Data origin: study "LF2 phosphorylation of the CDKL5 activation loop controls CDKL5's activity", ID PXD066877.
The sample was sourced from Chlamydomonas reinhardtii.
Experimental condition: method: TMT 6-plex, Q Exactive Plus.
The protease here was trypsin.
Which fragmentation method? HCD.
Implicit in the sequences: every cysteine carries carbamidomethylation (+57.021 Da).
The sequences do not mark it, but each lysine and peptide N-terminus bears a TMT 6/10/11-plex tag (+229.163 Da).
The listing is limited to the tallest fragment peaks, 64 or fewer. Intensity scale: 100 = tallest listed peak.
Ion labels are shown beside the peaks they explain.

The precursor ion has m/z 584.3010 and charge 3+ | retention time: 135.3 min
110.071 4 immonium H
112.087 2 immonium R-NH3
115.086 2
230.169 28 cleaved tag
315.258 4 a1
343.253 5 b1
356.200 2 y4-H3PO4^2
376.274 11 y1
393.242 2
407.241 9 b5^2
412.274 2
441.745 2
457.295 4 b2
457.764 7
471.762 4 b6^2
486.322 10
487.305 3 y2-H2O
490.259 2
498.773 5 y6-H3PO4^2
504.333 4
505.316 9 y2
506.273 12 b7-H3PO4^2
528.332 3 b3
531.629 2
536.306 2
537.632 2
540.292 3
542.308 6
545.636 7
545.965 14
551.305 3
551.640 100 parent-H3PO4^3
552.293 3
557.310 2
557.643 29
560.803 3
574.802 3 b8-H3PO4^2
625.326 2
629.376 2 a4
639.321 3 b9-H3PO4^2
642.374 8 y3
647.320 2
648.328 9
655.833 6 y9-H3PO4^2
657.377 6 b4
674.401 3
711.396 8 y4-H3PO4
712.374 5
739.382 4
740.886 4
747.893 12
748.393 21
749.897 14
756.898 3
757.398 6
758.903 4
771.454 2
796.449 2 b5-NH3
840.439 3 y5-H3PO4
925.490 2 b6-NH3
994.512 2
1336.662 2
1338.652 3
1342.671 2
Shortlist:
1) LNAERES[+79.9663]HEK - firm, 99%
Theoretical neutral mass: 1749.8817 Da
Precursor mass error: -0.3 ppm
Bond coverage: 9 of 9
Protein match: Dynein regulatory complex subunit 3 (DRC3, A8IVX2)
Protein positions: 227-236
Organism: Chlamydomonas reinhardtii
Precursor neutral mass: 1749.881 Da